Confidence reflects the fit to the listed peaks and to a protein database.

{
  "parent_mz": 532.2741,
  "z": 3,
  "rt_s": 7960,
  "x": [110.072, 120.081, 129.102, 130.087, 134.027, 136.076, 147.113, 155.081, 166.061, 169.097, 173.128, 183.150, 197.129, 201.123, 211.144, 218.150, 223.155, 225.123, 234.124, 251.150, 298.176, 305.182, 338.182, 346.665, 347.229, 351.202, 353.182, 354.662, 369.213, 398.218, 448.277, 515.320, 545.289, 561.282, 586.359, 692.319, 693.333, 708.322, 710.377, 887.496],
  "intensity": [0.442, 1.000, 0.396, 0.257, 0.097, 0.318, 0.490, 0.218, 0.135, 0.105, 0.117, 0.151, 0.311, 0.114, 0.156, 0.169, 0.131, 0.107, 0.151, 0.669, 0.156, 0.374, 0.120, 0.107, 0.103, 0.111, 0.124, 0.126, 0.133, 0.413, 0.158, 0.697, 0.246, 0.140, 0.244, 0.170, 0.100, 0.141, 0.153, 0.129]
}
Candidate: no confident match
Precursor neutral mass: 1593.800 Da

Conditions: Species listed for the study: Caenorhabditis elegans and Homo sapiens. Worm lysates were used for GFP-Trap or UV-crosslinked biotinylated-probe mRNA pull-down. Bound proteins were digested on-bead with the iST kit (trypsin) and measured label-free on a Q Exactive HF. The digest was prepared with trypsin. Instrument = Q Exactive HF; fragmentation = HCD.